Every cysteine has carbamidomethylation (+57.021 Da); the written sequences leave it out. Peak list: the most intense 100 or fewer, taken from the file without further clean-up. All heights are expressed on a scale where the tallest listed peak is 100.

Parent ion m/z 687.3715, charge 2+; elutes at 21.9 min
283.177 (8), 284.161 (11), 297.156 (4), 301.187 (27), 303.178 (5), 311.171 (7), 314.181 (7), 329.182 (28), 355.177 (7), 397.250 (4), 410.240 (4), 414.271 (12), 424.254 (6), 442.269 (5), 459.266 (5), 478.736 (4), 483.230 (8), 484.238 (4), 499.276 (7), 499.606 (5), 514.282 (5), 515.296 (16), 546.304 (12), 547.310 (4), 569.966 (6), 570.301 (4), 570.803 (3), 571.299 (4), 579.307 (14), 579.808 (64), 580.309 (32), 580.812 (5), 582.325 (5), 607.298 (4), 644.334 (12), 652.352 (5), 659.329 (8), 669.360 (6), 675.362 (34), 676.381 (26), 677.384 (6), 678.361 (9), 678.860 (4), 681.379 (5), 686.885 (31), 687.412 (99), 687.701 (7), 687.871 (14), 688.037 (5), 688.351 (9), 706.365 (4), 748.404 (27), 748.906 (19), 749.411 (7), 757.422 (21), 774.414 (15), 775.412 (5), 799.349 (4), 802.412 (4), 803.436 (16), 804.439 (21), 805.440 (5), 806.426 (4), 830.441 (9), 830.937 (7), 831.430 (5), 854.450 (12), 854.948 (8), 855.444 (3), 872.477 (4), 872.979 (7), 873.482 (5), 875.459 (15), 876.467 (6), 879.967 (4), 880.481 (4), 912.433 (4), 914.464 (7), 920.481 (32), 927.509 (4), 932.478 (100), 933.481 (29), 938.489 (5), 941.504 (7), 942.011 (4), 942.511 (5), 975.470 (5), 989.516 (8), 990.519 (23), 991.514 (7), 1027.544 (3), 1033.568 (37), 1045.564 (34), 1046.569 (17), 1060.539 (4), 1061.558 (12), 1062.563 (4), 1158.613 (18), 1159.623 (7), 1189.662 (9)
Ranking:
  GTGLIGTVESGVQR - high, 99%
PTMs: none
Molecular formula: C57H100N18O21
Calculated mass: 1372.7310 Da
Mass error: -1.9 ppm
Protein: Amino acid adenylation domain-containing protein (HNV28_34575, A0A7Y4MUP0)
Protein's organism: Myxococcus xanthus
Neutral mass: 1372.728 Da
Fragment ions: a4 301.187; y2 303.178; b4-H2O 311.171; b4 329.182; a5 414.271; b5-H2O 424.254; b5 442.269; y4 459.266; y10-H2O^2+ 514.282; y5 546.304; y5 iso1 547.310; b7-H2O 582.325; parent-H2O^2+ 678.361; parent-H2O^2+ iso1 678.860; y7 774.414; y7 iso1 775.412; y8 875.459; y8 iso1 876.467; y9-H2O 914.464; y9 932.478; y9 iso1 933.481; y10-H2O 1027.544; y10 1045.564; y10 iso1 1046.569

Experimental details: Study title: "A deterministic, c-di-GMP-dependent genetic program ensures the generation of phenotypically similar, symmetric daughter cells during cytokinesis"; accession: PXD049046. The sample comes from Myxococcus xanthus. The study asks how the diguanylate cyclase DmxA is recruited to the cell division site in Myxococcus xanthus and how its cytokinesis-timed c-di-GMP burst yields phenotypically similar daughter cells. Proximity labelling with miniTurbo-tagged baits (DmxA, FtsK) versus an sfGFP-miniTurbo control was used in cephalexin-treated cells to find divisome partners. Recorded for this sample: material: cells; treatment: biotin 100 µM and cephalexin 35 µg/ml; time: 4 h; medium: 1% CTT liquid medium; extract: streptavidin enrichment of biotinylated proteins, on-bead tryptic digest. Protein digestion was performed with trypsin. The instrument in this experiment was Orbitrap Exploris 480; ions were fragmented by HCD.